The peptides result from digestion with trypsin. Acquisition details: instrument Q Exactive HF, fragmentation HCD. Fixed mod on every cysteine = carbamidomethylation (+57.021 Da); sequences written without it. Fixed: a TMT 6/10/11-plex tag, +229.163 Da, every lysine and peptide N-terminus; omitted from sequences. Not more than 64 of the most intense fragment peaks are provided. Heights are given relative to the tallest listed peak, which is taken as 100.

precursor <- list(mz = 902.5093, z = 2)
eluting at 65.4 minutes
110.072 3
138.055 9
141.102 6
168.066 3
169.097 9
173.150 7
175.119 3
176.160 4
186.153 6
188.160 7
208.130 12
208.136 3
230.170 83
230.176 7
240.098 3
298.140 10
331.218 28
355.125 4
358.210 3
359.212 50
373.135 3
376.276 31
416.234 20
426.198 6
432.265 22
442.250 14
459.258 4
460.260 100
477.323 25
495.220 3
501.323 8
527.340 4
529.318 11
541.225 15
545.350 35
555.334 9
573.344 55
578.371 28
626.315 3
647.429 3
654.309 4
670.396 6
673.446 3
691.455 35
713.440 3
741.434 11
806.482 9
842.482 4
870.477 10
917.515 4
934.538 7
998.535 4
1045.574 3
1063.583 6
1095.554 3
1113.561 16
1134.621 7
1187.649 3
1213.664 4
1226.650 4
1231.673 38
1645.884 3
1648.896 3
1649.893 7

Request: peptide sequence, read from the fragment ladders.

Precursor (2+) at m/z 902.5093: neutral mass 1803.004 Da.

y ladder, starting at 19.018 for water plus a proton, read from the C-terminus:
y1 376.276: +357.258 = K(+229.16)
y2 477.323: +101.047 = T
y3 578.371: +101.048 = T
y4 691.455: +113.084 = L/I
y5 806.482: +115.027 = D
y6 934.538: +128.056 = Q
y7 1063.583: +129.045 = E
y8 1134.621: +71.038 = A
y9 1231.673: +97.052 = P
From the last y ion up to MH+: 572.34 = an unresolved gap

Stepping through the b ions from the N-terminus, beginning from a proton (1.007):
b1 359.212: +358.205 = E with the terminal +229.16
b2 460.260: +101.048 = T
b3 573.344: +113.084 = L/I
b4 670.396: +97.052 = P
b5 741.434: +71.038 = A
b6 870.477: +129.043 = E
b7 998.535: +128.058 = Q
b8 1113.561: +115.026 = D
b9 1226.650: +113.089 = L/I
The whole peptide (MH+ - H2O) lies 559.35 above the last b ion, matching an unresolved gap

Matched to ETLPAEQDLTTK, 1803.003 Da calc. The masses do not tell L from I, so that choice is not read from the ladders.

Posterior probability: 99%
Ion assignments:
m/z 460.260: b2
m/z 230.170: cleaved tag
m/z 573.344: b3
m/z 359.212: b1
m/z 1231.673: y9
m/z 691.455: y4
m/z 545.350: a3
m/z 376.276: y1
m/z 331.218: a1
m/z 578.371: y3
m/z 477.323: y2
m/z 432.265: a2
m/z 1113.561: b8
m/z 541.225: int(PAEQD)
m/z 442.250: b2-H2O
m/z 741.434: b5
m/z 298.140: int(PAE)
m/z 870.477: b6
m/z 169.097: int(PA)
m/z 806.482: y5
m/z 555.334: b3-H2O
m/z 1134.621: y8
m/z 934.538: y6
m/z 426.198: int(PAEQ)
m/z 1063.583: y7
m/z 670.396: b4
m/z 141.102: int(PA-CO)
m/z 1213.664: y9-H2O
m/z 654.309: int(PAEQDL)
m/z 998.535: b7
m/z 355.125: int(EQD-H2O)
m/z 459.258: y6-NH3 2+
m/z 842.482: a6
m/z 1226.650: b9
m/z 917.515: y6-NH3
m/z 673.446: y4-H2O
m/z 1095.554: b8-H2O
m/z 713.440: a5
m/z 373.135: int(EQD)
m/z 1045.574: y7-H2O